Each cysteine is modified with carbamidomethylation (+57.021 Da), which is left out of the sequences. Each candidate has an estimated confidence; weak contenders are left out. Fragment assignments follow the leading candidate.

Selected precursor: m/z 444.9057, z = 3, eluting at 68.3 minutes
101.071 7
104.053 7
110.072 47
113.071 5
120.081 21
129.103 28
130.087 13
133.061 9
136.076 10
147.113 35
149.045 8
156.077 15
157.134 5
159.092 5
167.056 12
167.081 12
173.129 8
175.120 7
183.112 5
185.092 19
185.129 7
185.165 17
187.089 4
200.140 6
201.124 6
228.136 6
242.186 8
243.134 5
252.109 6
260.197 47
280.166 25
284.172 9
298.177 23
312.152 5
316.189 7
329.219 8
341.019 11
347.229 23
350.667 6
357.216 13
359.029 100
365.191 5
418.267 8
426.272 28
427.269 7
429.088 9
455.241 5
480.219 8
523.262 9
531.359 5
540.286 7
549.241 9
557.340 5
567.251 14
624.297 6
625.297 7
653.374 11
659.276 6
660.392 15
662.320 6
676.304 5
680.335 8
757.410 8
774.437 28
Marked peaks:
y1 +K	147.11
y2 +H	284.17
y4 +QQ	540.29
y5 +L	653.37
b2 +HN	252.11
b3 +L	365.19
b4 +D	480.22
b5 +S	567.25
b6 +L	680.34
y1-H2O	129.10
y1-NH3	130.09
y4-NH3	523.26
b5-H2O	549.24
b6-H2O	662.32
imm Q	101.07
imm H	110.07
Plausible peptides:
1) HNLDSLLQQHK: firm, 99%
Theoretical neutral mass: 1331.6946 Da
Backbone bonds with an ion: 8 of 10
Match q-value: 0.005
Organism: Gallus gallus

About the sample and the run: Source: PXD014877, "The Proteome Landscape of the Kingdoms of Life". Sample details: organism: Gallus gallus; fraction: high-pH fraction 7. Protein digestion was performed with trypsin. Instrument: Q Exactive, HCD.